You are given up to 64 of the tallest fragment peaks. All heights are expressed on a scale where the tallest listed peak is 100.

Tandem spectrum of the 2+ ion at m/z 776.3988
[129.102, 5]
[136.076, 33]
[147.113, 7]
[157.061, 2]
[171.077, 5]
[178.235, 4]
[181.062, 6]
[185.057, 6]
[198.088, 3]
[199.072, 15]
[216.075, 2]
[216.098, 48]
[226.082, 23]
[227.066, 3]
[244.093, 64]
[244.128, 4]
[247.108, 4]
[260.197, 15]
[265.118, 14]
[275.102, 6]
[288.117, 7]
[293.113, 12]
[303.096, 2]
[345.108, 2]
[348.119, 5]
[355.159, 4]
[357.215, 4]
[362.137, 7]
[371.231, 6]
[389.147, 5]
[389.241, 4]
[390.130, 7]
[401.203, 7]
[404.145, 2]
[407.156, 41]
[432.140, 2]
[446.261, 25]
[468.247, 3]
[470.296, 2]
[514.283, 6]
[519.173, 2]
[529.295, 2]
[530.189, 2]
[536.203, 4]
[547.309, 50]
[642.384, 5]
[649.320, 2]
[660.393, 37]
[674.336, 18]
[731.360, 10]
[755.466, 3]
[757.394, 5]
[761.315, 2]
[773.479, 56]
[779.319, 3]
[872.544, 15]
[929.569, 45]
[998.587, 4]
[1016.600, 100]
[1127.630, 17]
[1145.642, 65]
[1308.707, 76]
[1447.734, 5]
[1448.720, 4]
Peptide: NEYESGVLLTGELK
Confidence: secure
Modifications: none
Calculated monoisotopic mass: 1550.7828 Da
Error: +0.2 ppm
Explained intensity: 87%
Bonds covered: 12 of 13
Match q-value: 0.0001
From protein: Tryptophan--tRNA ligase, cytoplasmic (LOC113498613, A0A7E5W1V2)
Position in protein: 353-366
Protein's organism: Trichoplusia ni
Order not shown by the fragments: N1-E2
Peak assignments: 147.113 y1, 260.197 y2, 389.241 y3, 446.261 y4, 547.309 y5, 660.393 y6, 773.479 y7, 872.544 y8, 929.569 y9, 1016.600 y10, 1145.642 y11, 1308.707 y12, 244.093 b2, 407.156 b3, 536.203 b4, 779.319 b7, 129.102 y1-H2O, 371.231 y3-H2O, 529.295 y5-H2O, 642.384 y6-H2O, 755.466 y7-H2O, 998.587 y10-H2O, 1127.630 y11-H2O, 226.082 b2-H2O, 227.066 b2-NH3, 389.147 b3-H2O, 390.130 b3-NH3, 519.173 b4-NH3, 761.315 b7-H2O, 216.098 a2, 244.128 int(SGV), 265.118 int(EY-CO), 275.102 int(EY-H2O), 288.117 int(TGE), 293.113 int(EY), 357.215 int(SGVL), 401.203 int(LTGE), 136.076 Imm-Y

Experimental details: Species in the dataset: Spodoptera frugiperda and Trichoplusia ni. Proteins were digested with trypsin. Charge deconvolution was applied to those fragments whose charge was readable.